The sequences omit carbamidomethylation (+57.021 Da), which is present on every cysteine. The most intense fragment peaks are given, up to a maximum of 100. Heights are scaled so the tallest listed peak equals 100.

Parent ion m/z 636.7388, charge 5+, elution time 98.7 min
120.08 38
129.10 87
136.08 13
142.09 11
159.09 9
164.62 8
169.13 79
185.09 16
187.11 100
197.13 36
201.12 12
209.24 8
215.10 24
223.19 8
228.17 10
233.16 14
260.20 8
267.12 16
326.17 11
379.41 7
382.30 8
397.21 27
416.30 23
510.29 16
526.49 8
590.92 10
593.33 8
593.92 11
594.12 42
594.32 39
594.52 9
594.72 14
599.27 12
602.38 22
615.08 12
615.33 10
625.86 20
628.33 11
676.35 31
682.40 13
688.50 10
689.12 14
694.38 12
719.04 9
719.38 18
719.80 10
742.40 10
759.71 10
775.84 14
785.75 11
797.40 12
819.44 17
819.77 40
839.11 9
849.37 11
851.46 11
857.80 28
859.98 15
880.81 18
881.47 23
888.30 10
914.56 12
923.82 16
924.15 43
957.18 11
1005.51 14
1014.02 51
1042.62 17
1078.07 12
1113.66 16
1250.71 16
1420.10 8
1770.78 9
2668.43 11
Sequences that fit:
- DVPVEALTTVKPYCNEIHAQAQLWLKR, high, 99%
Modifications: only the fixed ones
Calculated monoisotopic mass: 3178.6597 Da
Bonds covered: 14 of 26
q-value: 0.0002
Observed mass: 3178.658 Da
Stretches of unproven order: D1-V2, P3-V4, A6-L7, T9-V10, Y13-E16, I17-H18, A21-L23, L25-R27
Peak annotations: immonium Y = 136.08, immonium W = 159.09, a2 = 187.11, b2 = 215.10, PVE internal = 326.17, PVEA internal = 397.21, y3 = 416.30, PVEAL internal = 510.29, y25^5 = 593.92, y4 = 602.38, b12^2 = 625.86, y16^3 = 676.35, y11^2 = 682.40, y17^3 = 719.04, y17^3 13C = 719.38, y19^3 = 785.75, y20^3 = 819.44, y22^3 = 880.81, y7 = 914.56, y23^3 = 923.82, y23^3 13C = 924.15, y16-NH3^2 = 1005.51, y16^2 = 1014.02, y8 = 1042.62, y17^2 = 1078.07, y9 = 1113.66, b12 = 1250.71

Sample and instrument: The protease here was Asp-N. The measurements used Orbitrap Exploris 480 as the mass spectrometer and HCD for fragmentation.